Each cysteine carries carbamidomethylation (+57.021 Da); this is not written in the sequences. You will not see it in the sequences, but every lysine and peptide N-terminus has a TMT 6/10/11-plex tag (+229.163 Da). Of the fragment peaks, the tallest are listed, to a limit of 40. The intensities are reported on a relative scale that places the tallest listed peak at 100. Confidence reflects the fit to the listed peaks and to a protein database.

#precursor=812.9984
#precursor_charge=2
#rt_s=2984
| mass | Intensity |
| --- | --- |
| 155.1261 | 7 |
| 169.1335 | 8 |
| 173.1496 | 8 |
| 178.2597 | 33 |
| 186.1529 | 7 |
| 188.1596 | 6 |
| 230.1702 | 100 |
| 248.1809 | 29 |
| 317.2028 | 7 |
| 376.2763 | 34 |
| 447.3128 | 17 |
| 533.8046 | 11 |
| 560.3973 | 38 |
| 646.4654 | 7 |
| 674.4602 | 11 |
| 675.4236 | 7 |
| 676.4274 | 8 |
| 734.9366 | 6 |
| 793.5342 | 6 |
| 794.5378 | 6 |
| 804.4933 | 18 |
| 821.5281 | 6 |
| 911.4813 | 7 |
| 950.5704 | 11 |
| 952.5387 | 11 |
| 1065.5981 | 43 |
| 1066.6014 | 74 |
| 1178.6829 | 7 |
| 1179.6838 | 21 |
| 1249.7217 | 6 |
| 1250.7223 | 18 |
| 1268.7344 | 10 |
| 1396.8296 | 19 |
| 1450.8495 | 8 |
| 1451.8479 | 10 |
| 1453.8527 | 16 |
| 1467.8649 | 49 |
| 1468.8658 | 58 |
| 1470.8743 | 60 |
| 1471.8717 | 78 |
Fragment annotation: 376.2763 (y1 +K) | 447.3128 (y2 +A) | 560.3973 (y3 +L) | 675.4236 (y4 +D) | 317.2028 (b1 +S) | 674.4602 (b2 +K) | 821.5281 (b3 +F) | 950.5704 (b4 +E) | 1065.5981 (b5 +D) | 1178.6829 (b6 +L) | 1249.7217 (b7 +A) | 646.4654 (a2) | 793.5342 (a3) | 230.1702 (tag ion)
Proposed sequence: SKFEDLAK (0.99)
Mods: only the fixed ones
Formula: C66[13C]12H128N13[15N]3O20
Theoretical neutral mass: 1623.9804 Da
Precursor error: +1.1 ppm
Explained intensity: 34%
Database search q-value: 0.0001

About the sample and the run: This sample is of Cricetulus griseus origin. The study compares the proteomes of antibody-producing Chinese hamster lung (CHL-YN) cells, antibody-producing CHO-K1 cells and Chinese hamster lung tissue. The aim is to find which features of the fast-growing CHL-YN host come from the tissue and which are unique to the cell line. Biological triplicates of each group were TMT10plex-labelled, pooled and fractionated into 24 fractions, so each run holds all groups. The sample: tmt channels: CHO-K1-IgG cells, CHL-YN-IgG cells, lung tissue (triplicates); fraction: 24. The protease used was trypsin. How were the spectra acquired? On Orbitrap Fusion Lumos, using HCD.